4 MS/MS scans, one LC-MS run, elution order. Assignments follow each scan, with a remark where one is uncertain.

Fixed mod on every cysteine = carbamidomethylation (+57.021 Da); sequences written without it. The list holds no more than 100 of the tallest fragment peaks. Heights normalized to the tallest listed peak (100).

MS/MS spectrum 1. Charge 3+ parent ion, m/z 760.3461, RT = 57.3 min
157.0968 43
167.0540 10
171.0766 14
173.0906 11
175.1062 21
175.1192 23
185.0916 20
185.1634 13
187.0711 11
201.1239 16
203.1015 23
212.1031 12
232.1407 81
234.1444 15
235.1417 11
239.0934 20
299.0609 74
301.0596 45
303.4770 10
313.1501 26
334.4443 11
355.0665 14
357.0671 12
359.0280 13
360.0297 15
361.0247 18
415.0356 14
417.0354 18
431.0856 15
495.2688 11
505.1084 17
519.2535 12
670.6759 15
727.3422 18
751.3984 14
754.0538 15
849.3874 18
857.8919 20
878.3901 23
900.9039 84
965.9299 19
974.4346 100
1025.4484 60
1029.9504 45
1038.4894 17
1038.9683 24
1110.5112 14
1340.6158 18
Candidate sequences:
  TTQFSCTLGEKFEETTADGR isolated at M+1 (prob. 90%)
Calculated mass: 2277.0219 Da; Cleavages seen: 8 of 19; Protein: Fatty acid-binding protein 5 (FABP5, Q01469); Species: Homo sapiens
Marked peaks: TA internal 173.0906; a2+ 175.1062; y1+ 175.1192; b2-H2O+ 185.0916; GE internal 187.0711; b2+ 203.1015; y2+ 232.1407; b3-H2O+ 313.1501; y5+ 519.2535; y8+ 878.3901; y16++ 900.9039; y17-NH3++ 965.9299; y17++ 974.4346; y9+ 1025.4484; y18-NH3++ 1029.9504; y18++ 1038.4894

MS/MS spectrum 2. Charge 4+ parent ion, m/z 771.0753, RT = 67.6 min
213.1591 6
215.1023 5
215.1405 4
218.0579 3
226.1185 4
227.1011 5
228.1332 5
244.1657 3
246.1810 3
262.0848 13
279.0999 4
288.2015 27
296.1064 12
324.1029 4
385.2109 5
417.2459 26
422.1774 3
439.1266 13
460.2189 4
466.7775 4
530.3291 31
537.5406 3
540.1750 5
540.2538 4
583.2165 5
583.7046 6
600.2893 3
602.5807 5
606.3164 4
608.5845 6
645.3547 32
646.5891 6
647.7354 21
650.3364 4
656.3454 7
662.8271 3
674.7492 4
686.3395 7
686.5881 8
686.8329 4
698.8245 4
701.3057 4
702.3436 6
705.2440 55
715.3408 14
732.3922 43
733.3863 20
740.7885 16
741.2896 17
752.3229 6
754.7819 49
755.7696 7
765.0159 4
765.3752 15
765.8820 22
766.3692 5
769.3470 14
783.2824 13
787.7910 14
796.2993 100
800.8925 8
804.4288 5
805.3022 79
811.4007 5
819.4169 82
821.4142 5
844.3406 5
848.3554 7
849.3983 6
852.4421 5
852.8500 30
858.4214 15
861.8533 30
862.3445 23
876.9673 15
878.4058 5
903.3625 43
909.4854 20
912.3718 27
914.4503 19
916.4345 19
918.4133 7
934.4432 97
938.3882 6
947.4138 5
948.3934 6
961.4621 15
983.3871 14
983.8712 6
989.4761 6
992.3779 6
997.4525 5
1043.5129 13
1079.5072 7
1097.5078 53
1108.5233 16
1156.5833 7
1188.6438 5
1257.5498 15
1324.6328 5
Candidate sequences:
  GWGNHDCSHNEDVTLTCYDSSDLELR isolated at M+1 (prob. 90%)
Calculated mass: 3079.2672 Da; Cleavages seen: 15 of 25; Protein: Scavenger receptor cysteine-rich type 1 protein M160 (CD163L1, Q9NR16); Species: Homo sapiens
Marked peaks: DV internal 215.1023; TL internal 215.1405; TC internal 262.0848; y2+ 288.2015; CY-CO internal 296.1064; CY internal 324.1029; y3+ 417.2459; CYD internal 439.1266; y4+ 530.3291; TCYD internal 540.1750; y9-H2O++ 540.2538; b10++ 583.2165; b16+++ 608.5845; y5+ 645.3547; b11++ 647.7354; b12++ 705.2440; y6+ 732.3922; b13++ 754.7819; b14-H2O++ 796.2993; b14++ 805.3022; y7+ 819.4169; b15-H2O++ 852.8500; b15++ 861.8533; b16-H2O++ 903.3625; b16++ 912.3718; y8-H2O+ 916.4345; y8+ 934.4432; b17-H2O++ 983.3871; b17-NH3++ 983.8712; b17++ 992.3779; y9-H2O+ 1079.5072; y9+ 1097.5078; y10+ 1257.5498

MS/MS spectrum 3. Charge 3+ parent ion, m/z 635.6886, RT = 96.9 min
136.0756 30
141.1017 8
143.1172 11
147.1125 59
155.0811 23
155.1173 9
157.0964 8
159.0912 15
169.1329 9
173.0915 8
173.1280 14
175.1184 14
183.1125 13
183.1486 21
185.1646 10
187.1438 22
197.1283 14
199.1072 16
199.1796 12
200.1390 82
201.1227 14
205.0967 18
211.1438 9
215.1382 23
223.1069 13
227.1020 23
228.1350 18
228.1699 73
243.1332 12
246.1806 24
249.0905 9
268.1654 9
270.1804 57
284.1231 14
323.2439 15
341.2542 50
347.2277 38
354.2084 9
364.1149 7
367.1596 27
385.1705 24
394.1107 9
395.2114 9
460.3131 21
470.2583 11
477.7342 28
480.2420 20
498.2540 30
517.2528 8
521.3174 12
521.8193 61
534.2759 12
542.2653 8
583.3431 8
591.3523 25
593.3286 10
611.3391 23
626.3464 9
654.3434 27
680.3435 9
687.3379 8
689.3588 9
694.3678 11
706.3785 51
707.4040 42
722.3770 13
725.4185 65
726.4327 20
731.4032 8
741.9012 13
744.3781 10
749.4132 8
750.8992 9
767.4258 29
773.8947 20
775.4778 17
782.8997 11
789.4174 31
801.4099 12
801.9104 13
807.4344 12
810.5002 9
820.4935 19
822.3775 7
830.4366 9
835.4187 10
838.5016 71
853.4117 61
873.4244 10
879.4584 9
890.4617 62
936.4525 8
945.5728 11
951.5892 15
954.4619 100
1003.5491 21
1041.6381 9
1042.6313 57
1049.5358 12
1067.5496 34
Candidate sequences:
  VKIPEGTILTM[+15.9949]DMLTVK (prob. 98%)
Calculated mass: 1904.0363 Da; Cleavages seen: 12 of 16; Protein: N-acetylneuraminate-9-phosphate synthase (NANS, Q9NR45); Species: Homo sapiens
Marked peaks: y1+ 147.1125; TV-CO internal 173.1280; TV-H2O internal 183.1125; TI-CO internal 187.1438; TI-H2O internal 197.1283; PE-CO internal 199.1072; TV internal 201.1227; b2-NH3+ 211.1438; TI internal 215.1382; PE internal 227.1020; b2+ 228.1699; y2+ 246.1806; TM[+15.9949] internal 249.0905; PEG internal 284.1231; b3-H2O+ 323.2439; b3+ 341.2542; y3+ 347.2277; b7-H2O++ 354.2084; TM[+15.9949]D internal 364.1149; PEGT internal 385.1705; M[+15.9949]DM internal 394.1107; y4+ 460.3131; y8++ 477.7342; PEGTI internal 498.2540; y9++ 534.2759; y5+ 591.3523; PEGTIL internal 611.3391; y6-NH3+ 689.3588; y6+ 706.3785; b7-H2O+ 707.4040; b7+ 725.4185; y14-CH4SO++ 750.8992; y14-H2O++ 773.8947; y14++ 782.8997; y7-CH4SO+ 789.4174; b8-H2O+ 820.4935; b15++ 830.4366; b8+ 838.5016; y7+ 853.4117; y8-CH4SO+ 890.4617; y8-H2O+ 936.4525; b9+ 951.5892; y8+ 954.4619; y9-CH4SO+ 1003.5491; y9-H2O+ 1049.5358; y9+ 1067.5496

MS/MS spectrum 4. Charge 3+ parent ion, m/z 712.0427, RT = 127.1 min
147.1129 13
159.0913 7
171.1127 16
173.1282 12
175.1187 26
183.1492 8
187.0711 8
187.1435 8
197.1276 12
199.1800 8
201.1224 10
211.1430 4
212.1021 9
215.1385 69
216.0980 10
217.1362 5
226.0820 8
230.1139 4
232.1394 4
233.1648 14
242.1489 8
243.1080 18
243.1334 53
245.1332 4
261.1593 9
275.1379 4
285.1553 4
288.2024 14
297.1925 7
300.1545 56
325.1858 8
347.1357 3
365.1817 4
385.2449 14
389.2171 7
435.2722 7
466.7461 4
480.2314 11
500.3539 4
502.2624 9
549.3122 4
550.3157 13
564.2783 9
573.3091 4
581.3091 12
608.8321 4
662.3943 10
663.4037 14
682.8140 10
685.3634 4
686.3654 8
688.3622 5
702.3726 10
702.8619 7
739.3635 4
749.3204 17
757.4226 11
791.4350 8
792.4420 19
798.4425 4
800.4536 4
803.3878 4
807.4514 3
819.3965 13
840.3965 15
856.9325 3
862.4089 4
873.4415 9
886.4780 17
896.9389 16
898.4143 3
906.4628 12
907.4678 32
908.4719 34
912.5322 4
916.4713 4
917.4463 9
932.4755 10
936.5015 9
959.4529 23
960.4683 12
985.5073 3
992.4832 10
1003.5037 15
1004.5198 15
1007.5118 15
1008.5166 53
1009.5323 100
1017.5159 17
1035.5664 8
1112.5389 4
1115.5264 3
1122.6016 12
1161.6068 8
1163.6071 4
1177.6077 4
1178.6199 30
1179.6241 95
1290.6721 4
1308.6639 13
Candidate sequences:
  VELESRLEGLTDEINFLR isolated at M+1 (prob. 50%)
  VELESRLEGLTDEIN[+0.9840]FLR (prob. 35%)
Either deamidation, or the instrument picked a heavier isotope.
Protein: Keratin, type II cytoskeletal 8 (KRT8, P05787); Species: Homo sapiens
Marked peaks for the first candidate: y1+ 175.1187; a2+ 201.1224; y2+ 288.2024; y3+ 435.2722; y4+ 549.3122; y4+ iso1 550.3157; y5+ 662.3943; y5+ iso1 663.4037; y6+ 791.4350; y6+ iso1 792.4420; y7+ 906.4628; y7+ iso1 907.4678; y7+ iso2 908.4719; y8+ 1007.5118; y17-H2O++ 1008.5166; y17++ 1017.5159; y10+ 1177.6077; y10+ iso1 1178.6199

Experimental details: The sample analysed here came from Homo sapiens. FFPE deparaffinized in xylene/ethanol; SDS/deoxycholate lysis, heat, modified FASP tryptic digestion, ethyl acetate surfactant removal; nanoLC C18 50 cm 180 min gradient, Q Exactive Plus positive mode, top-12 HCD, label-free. The proteins were cleaved with trypsin. How were the ions fragmented? By HCD.